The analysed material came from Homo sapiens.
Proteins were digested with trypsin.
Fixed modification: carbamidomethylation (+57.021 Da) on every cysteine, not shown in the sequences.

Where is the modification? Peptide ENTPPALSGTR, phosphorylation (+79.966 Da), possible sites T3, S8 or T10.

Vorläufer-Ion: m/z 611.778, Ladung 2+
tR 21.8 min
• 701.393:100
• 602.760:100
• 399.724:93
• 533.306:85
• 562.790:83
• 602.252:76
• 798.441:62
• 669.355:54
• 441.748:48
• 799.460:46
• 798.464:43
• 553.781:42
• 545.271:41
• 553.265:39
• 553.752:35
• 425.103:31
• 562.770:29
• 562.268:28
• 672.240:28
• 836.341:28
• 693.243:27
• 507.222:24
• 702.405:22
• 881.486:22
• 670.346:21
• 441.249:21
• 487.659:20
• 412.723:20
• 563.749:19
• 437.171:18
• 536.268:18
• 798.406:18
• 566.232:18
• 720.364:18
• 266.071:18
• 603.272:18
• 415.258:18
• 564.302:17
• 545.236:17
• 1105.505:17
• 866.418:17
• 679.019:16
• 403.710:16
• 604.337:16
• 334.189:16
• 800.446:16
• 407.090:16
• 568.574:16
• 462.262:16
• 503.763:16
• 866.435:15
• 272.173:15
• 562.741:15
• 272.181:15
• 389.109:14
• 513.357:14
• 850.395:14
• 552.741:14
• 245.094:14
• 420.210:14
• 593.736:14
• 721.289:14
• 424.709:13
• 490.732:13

The ion evidence from y8++ at 399.724, y5 at 533.306 and y7 at 701.393 matches a modified T3 and not a modification on S8. ion(s): y8++ at 399.724, y5 at 533.306 and y7 at 701.393 | fits: T3 | does not fit: T10. T3 is the site: ENT[Phospho]PPALSGTR.

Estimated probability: 99%
Peak labels:
533.306 → y5
604.337 → y6
701.393 → y7
798.441 → y8
399.724 → y8++
425.103 → b3
407.090 → b3-H2O
672.240 → b6-H2O